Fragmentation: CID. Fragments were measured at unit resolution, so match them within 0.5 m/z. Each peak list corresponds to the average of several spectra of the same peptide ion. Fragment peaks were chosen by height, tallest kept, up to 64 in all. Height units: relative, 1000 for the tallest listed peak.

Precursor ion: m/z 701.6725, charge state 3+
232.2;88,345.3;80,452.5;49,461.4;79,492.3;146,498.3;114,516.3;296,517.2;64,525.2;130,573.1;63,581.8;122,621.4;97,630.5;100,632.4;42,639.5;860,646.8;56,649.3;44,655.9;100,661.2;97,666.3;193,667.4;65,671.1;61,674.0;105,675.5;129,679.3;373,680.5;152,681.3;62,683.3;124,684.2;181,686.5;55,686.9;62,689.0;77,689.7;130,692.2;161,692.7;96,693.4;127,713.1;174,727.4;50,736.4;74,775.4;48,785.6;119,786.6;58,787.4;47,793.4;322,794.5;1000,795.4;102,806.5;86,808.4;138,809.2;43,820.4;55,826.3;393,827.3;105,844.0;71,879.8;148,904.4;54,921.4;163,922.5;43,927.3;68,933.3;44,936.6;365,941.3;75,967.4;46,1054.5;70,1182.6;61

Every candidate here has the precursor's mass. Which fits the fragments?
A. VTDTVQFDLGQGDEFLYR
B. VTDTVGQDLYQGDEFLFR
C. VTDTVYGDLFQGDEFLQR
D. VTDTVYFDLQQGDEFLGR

Candidate D: VTDTVYFDLQQGDEFLGR.

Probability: 99%
Marked peaks: 232.2 [y2], 345.3 [y3], 492.3 [y4], 621.4 [y5], 736.4 [y6], 793.4 [y7], 921.4 [y8], 461.4 [y8(2+)], 525.2 [y9(2+)], 581.8 [y10(2+)], 639.5 [y11(2+)], 713.1 [y12(2+)], 794.5 [y13(2+)], 844.0 [y14(2+)], 516.3 [b5], 679.3 [b6], 826.3 [b7], 941.3 [b8], 1054.5 [b9], 1182.6 [b10], 655.9 [b11(2+)], 684.2 [b12(2+)], 806.5 [b14(2+)], 879.8 [b15(2+)], 936.6 [b16(2+)], 775.4 [y7-18], 904.4 [y8-17], 630.5 [y11-18(2+)], 785.6 [y13-18(2+)], 498.3 [b5-18], 808.4 [b7-18], 646.8 [b11-18(2+)], 675.5 [b12-18(2+)], 517.2 [b5 13C], 827.3 [b7 13C], 922.5 [y8 13C]